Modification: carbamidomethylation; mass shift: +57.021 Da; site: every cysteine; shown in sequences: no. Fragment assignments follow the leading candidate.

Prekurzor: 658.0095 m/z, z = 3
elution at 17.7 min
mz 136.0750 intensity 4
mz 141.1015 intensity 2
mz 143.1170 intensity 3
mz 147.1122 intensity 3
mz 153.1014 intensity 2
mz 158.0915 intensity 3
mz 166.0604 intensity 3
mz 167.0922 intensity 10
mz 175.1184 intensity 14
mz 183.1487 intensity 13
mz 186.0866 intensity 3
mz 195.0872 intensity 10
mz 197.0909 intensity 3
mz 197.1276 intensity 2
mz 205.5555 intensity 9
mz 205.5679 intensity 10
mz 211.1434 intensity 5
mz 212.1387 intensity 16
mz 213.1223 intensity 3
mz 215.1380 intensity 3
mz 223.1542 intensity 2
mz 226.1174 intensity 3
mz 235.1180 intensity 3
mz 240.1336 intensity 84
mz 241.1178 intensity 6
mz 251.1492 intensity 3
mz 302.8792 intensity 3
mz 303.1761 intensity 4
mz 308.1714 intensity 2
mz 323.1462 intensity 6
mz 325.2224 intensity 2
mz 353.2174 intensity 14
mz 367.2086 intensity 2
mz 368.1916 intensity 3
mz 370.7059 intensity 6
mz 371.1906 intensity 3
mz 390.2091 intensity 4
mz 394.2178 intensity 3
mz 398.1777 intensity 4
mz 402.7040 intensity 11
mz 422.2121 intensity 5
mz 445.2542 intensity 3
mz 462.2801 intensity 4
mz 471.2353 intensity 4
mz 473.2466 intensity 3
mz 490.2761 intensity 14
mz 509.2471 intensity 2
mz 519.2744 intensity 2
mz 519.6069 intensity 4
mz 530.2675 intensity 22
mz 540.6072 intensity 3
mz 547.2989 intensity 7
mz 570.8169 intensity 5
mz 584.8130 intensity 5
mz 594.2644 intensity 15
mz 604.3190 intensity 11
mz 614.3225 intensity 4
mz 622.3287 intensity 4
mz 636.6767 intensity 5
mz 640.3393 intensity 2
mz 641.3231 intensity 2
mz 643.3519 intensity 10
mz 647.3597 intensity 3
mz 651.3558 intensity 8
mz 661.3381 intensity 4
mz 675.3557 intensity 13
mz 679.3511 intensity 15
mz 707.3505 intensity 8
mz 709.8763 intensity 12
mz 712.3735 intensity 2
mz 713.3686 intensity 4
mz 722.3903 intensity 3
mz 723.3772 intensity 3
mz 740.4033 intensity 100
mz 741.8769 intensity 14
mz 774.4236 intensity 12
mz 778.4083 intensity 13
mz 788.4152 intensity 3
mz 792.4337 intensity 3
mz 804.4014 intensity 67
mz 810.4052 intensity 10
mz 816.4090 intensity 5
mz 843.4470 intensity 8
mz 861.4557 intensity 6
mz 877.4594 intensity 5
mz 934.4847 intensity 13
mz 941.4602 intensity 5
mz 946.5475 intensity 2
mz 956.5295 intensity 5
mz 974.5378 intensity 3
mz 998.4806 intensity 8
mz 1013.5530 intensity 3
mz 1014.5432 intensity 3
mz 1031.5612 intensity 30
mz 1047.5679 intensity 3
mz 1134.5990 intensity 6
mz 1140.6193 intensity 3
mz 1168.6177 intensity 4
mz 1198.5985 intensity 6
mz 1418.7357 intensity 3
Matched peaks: 175.1184 (y1 +R), 303.1761 (y3 +GA), 390.2091 (y4 +S), 594.2644 (y6 +GM(ox)), 707.3505 (y7 +I), 804.4014 (y8 +P), 402.7040 (y8++), 941.4602 (y9 +H), 471.2353 (y9++), 998.4806 (y10 +G), 1198.5985 (y12 +SL), 713.3686 (y15++ +GAV), 741.8769 (y16++ +G), 810.4052 (y17++ +H), 540.6072 (y17+++), 240.1336 (b2 +(+26)-VN), 353.2174 (b3 +I), 490.2761 (b4 +H), 547.2989 (b5 +G), 604.3190 (b6 +G), 675.3557 (b7 +A), 774.4236 (b8 +V), 861.4557 (b9 +S), 974.5378 (b10 +L), 1031.5612 (b11 +G), 1168.6177 (b12 +H), 584.8130 (b12++), 158.0915 (y1-NH3), 643.3519 (y7-CH4SO), 740.4033 (y8-CH4SO), 370.7059 (y8-CH4SO++), 877.4594 (y9-CH4SO), 934.4847 (y10-CH4SO), 1047.5679 (y11-CH4SO), 1134.5990 (y12-CH4SO), 778.4083 (y17-CH4SO++), 473.2466 (b4-NH3), 530.2675 (b5-NH3), 843.4470 (b9-H2O), 956.5295 (b10-H2O), 1013.5530 (b11-H2O), 1014.5432 (b11-NH3), 709.8763 (b15-NH3++), 212.1387 (a2), 325.2224 (a3), 462.2801 (a4), 647.3597 (a7), 946.5475 (a10), 1140.6193 (a12), 636.6767 (precursor-CH4SO+++), 167.0922 (internal HG-CO), 183.1487 (internal PI-CO), 186.0866 (internal GGA), 195.0872 (internal HG), 211.1434 (internal PI), 223.1542 (internal IH-CO), 235.1180 (internal HP), 251.1492 (internal IH), 308.1714 (internal IHG), 323.1462 (internal HGGA), 422.2121 (internal NIHG)
Best match: (+26)-VNIHGGAVSLGHPIGM(ox)SGAR (85%); other (15%)
Modified residues: an acetaldehyde adduct on the N-terminus and oxidation on M16
Precursor mass error: -2.1 ppm
Cleavages seen: 16 of 19
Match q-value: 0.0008
Protein: Acetyl-CoA acetyltransferase, mitochondrial (Acat1, Q8QZT1)
Measured neutral mass: 1971.007 Da

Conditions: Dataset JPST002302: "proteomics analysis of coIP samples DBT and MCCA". The sample originates from Mus musculus. Heart lysates in RIPA buffer immunoprecipitated with anti-DBT, anti-MCCA or IgG on protein G beads; tryptic peptides analysed label-free by nanoLC C18 on Q Exactive HF, positive ESI, data-dependent acquisition. The sample: genotype: wild type; treatment: IgG control pull-down. Proteins were subjected to digestion with trypsin. Ion dissociation was performed by HCD.